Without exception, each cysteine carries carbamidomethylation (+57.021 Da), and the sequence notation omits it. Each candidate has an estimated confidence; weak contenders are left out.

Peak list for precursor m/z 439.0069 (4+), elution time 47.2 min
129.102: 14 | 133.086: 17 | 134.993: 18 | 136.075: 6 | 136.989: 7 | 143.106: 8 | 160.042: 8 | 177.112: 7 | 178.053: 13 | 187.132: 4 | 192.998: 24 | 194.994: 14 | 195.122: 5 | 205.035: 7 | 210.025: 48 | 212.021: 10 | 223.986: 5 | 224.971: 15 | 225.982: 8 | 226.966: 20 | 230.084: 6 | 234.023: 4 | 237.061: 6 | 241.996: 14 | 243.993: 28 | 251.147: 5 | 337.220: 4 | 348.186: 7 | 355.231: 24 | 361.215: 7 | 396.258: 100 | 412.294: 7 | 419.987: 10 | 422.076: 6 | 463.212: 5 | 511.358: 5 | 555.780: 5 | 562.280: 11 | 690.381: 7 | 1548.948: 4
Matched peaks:
| m/z | ion |
|---|---|
| 348.186 | y4 |
| 463.212 | y5 |
| 562.280 | y6 |
| 690.381 | y7 |
| 412.294 | b4 |
| 511.358 | b5 |
| 129.102 | y1-18 |
| 555.780 | y10-18^2 |
| 136.075 | Y immonium |
Top candidate: VKLAVLQFYKVDGSGK selected as M+1
Posterior probability: 0.90
Modifications: none; Explained intensity: 13%; Bond coverage: 6 of 15; Precursor neutral mass: 1751.998 Da (M+1 peak); Order not shown by the fragments: V1-A4, L6-Y9, G13-K16

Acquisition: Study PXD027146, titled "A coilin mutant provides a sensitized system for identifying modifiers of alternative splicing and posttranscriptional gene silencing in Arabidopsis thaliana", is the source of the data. Material from Arabidopsis thaliana was analysed. Recorded for this sample: strain: Col-0; material: seedlings; time: 2 weeks old. Digestion: trypsin. Measured on Q Exactive (HCD).